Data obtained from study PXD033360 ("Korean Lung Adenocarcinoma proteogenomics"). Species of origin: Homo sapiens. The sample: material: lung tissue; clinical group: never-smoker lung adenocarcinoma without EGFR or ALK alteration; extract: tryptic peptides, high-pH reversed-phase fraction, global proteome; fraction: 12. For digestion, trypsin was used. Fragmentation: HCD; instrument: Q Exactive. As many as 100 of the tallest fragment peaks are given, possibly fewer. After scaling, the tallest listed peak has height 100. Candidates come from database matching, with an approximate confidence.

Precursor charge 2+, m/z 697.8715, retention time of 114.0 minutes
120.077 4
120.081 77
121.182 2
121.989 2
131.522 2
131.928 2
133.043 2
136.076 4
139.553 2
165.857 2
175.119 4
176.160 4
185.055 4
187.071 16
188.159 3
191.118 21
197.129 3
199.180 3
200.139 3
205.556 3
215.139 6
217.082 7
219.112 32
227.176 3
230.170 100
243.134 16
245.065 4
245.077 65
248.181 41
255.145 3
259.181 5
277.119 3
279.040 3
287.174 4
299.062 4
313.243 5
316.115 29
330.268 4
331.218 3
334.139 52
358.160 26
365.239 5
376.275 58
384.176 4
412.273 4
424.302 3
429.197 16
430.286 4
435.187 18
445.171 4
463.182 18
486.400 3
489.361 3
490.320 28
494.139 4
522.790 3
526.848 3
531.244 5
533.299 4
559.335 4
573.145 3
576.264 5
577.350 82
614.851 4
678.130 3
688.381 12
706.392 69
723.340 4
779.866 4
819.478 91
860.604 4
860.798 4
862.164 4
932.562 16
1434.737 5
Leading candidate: FADEILESNK(tmt)
Est. probability: 99%
Close rivals: none close
PTMs: a TMT 6/10/11-plex tag on K10; Chemical formula: C59[13C]4H100N13[15N]O21; Explained intensity: 82%; Backbone bonds with an ion: 8 of 9; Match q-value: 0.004; Protein match: E3 ubiquitin-protein ligase listerin (LTN1, O94822); Neutral mass: 1393.728 Da
Labelled peaks:
m/z 230.170: whole tag
m/z 819.478: y5
m/z 577.350: y3
m/z 120.081: imm. F
m/z 706.392: y4
m/z 245.077: DE internal
m/z 376.275: y1
m/z 334.139: b3
m/z 219.112: b2
m/z 316.115: ADE internal
m/z 490.320: y2
m/z 358.160: DEI internal
m/z 191.118: a2
m/z 435.187: a4
m/z 463.182: b4
m/z 243.134: EI internal
m/z 429.197: ADEI internal
m/z 932.562: y6
m/z 187.071: AD internal
m/z 688.381: y4-H2O
m/z 217.082: ES internal
m/z 215.139: EI-CO internal
m/z 576.264: b5
m/z 445.171: b4-H2O
m/z 559.335: y3-H2O
m/z 522.790: y7-NH3++
m/z 199.180: IL-CO internal
m/z 227.176: IL internal